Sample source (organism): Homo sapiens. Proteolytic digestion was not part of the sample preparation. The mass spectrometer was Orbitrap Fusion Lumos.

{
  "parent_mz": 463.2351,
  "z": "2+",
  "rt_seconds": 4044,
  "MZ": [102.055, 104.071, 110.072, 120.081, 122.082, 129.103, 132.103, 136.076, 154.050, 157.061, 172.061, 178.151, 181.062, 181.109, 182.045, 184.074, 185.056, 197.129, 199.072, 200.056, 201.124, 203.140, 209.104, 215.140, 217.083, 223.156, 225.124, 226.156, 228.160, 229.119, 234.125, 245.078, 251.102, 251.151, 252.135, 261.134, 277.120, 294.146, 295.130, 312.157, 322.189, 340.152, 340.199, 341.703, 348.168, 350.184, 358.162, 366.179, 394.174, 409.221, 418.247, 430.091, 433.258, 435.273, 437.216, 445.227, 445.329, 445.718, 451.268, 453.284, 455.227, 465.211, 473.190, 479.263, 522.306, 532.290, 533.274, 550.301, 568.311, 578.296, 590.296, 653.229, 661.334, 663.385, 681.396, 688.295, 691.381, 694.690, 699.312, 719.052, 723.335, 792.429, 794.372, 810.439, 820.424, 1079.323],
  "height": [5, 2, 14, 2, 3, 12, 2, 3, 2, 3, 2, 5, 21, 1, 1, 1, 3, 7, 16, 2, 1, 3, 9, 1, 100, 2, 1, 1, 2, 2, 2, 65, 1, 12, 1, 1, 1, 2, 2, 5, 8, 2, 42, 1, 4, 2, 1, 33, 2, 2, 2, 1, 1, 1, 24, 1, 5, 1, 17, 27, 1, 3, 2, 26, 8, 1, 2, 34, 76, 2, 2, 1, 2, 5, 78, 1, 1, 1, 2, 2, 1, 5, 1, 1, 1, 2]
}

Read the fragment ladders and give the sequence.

For precursor m/z 463.2351 and charge 2+: neutral mass 924.456 Da.

With water plus a proton (19.018) as the starting point, the y ladder from the C-terminus reads:
y1 132.103: +113.085 = L/I
y2 203.140: +71.037 = A
y3 340.199: +137.059 = H
y4 453.284: +113.085 = L/I
y5 568.311: +115.027 = D
y6 681.396: +113.085 = L/I
y7 810.439: +129.043 = E
Taking the last y ion from MH+ leaves 115.02 = D

b ladder as read from the N-terminus, with a proton (1.007) as the base:
b2 245.078: +244.071 = a gap (could be D + E, or M(+15.99) + P, in either order)
b3 358.162: +113.084 = L/I
b4 473.190: +115.028 = D
b6 723.335: +250.145 = a gap (could be H + L/I, in either order)
b7 794.372: +71.037 = A
Delta mass, final b ion to full peptide (MH+ minus water): 113.08 = L/I

The matching peptide is DEIDLHAL; 924.455 Da is its calculated mass. The masses do not tell L from I, so that choice is not read from the ladders.

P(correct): 99%
Matched peaks: 132.103 y1 | 203.140 y2 | 340.199 y3 | 453.284 y4 | 568.311 y5 | 681.396 y6 | 810.439 y7 | 245.078 b2 | 358.162 b3 | 473.190 b4 | 723.335 b6 | 794.372 b7 | 322.189 y3-H2O | 435.273 y4-H2O | 550.301 y5-H2O | 663.385 y6-H2O | 792.429 y7-H2O | 340.152 b3-H2O | 217.083 a2 | 181.109 internal HA-CO | 201.124 internal ID-CO | 209.104 internal HA | 223.156 internal LH-CO | 229.119 internal ID | 251.151 internal LH | 366.179 internal DLH | 437.216 internal DLHA | 479.263 internal IDLH | 102.055 E immonium | 110.072 H immonium